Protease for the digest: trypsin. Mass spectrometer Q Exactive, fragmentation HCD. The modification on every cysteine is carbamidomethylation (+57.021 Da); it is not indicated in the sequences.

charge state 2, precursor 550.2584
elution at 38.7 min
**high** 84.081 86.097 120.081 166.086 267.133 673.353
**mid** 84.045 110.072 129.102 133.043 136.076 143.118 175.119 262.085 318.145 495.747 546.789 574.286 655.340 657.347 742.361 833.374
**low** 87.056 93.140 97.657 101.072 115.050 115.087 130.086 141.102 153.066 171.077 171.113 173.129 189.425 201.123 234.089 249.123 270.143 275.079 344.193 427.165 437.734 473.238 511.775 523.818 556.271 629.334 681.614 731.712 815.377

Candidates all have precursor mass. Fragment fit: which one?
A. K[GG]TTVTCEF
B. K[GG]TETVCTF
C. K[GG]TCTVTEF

B, peptide K[GG]TETVCTF.

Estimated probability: 99%
Explained peaks: immonium E-H2O at 84.045; immonium F at 120.081; immonium C(cam) at 133.043; y1 at 166.086; internal TV-CO at 173.129; internal TV at 201.123; internal CT-CO at 234.089; y2-H2O at 249.123; internal CT at 262.085; y2 at 267.133; b2 at 344.193; y3 at 427.165; b3 at 473.238; b4-H2O at 556.271; b4 at 574.286; b5-H2O at 655.340; b5 at 673.353; b6-H2O at 815.377; b6 at 833.374